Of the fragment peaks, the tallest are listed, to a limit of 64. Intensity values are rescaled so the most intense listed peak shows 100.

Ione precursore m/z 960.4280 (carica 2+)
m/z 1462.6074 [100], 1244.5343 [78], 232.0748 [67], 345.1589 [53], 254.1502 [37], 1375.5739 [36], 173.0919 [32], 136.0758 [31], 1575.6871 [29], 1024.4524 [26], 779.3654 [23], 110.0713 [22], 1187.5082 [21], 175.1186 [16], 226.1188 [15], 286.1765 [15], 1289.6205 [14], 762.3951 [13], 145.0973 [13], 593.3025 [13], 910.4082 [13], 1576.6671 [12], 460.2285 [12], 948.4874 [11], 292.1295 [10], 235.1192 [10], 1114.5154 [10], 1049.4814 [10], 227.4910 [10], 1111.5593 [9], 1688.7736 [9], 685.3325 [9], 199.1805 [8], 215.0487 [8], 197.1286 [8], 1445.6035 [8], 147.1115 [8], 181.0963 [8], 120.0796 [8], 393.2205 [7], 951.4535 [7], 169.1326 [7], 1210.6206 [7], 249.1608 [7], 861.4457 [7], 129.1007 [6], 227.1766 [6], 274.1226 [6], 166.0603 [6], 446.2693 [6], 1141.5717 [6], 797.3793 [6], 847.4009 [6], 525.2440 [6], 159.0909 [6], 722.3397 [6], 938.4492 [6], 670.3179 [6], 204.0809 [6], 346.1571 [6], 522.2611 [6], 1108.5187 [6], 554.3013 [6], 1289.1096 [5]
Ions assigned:
175.1186,y1 +R
393.2205,y3 +FA
522.2611,y4 +E
593.3025,y5 +A
722.3397,y6 +E
779.3654,y7 +G
910.4082,y8 +M
1024.4524,y9 +N
1187.5082,y10 +Y
1244.5343,y11 +G
1375.5739,y12 +M
1462.6074,y13 +S
1575.6871,y14 +I
1688.7736,y15 +L
232.0748,b2 +AC[Carbamidomethyl]
345.1589,b3 +L
204.0809,a2
199.1805,internal LI-CO
227.1766,internal LI
274.1226,internal C[Carbamidomethyl]L
120.0796,imm F
136.0758,imm Y
Likeliest peptide: AC[Carbamidomethyl]LISMGYNMGEAEFAR, probability 99%
Theoretical neutral mass: 1918.8376 Da
Precursor error: +2.0 ppm
Bond coverage: 14 of 16
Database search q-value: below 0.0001
Protein: Actinin alpha 1 (ACTN1, A0A3Q1MPS4)
Protein positions: 800-816
Order taken from the database: A1-C2, F15-A16
Apparently also in the isolation window: TAIYQPQPHPQPPPYGHC[Carbamidomethyl]VTDSGVVYSVGMQWLK, charge 4, m/z 960.22; its peaks: y1 147.1115, b2 173.0919, b3 286.1765, y6 762.3951, y9 1111.5593, y10 1210.6206

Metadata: The sample under study is from Bos taurus. The protease used was trypsin. Mass spectrometer: Q Exactive HF. Fragmentation method: HCD.